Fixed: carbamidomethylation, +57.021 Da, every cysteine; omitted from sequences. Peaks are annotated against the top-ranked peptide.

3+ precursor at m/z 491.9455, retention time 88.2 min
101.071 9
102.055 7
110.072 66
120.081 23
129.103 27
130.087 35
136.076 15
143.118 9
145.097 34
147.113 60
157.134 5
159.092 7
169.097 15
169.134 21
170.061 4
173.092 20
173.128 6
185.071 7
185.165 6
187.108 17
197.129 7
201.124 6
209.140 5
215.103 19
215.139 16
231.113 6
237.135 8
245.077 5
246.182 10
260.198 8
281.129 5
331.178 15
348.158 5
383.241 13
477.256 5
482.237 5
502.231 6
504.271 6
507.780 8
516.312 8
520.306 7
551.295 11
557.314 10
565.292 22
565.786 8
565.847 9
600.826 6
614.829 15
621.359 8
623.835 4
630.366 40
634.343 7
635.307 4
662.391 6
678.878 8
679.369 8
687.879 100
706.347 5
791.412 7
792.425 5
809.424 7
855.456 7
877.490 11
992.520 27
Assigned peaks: 102.06 (imm(E)) | 110.07 (imm(H)) | 129.10 (y1-H2O) | 130.09 (y1-NH3) | 147.11 (y1) | 187.11 (a2) | 209.14 (internal-HV-CO) | 215.10 (b2) | 237.14 (internal-HV) | 245.08 (internal-N[Deamidated]E) | 246.18 (y2) | 383.24 (y3) | 516.31 (y8++) | 565.85 (y9++) | 614.83 (b10++) | 621.36 (y10-H2O++) | 630.37 (y10++) | 678.88 (y11-H2O++) | 679.37 (y11-NH3++) | 687.88 (y11++)
Plausible peptides:
1. VN[Deamidated]EVERLIHHVK | almost certain, 99%
PTMs: deamidation on N2
Monoisotopic mass: 1472.8100 Da
Intensity explained: 52%
Cleavages seen: 7 of 11
From protein: Amine oxidase [flavin-containing] B (MAOB, P27338)
Protein's organism: Homo sapiens
Neutral mass: 1472.815 Da

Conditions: The sample was obtained from Homo sapiens. Sample conditions: method: Q Exactive, LC-MS/MS. The proteins had been digested by trypsin. The fragmentation method was HCD.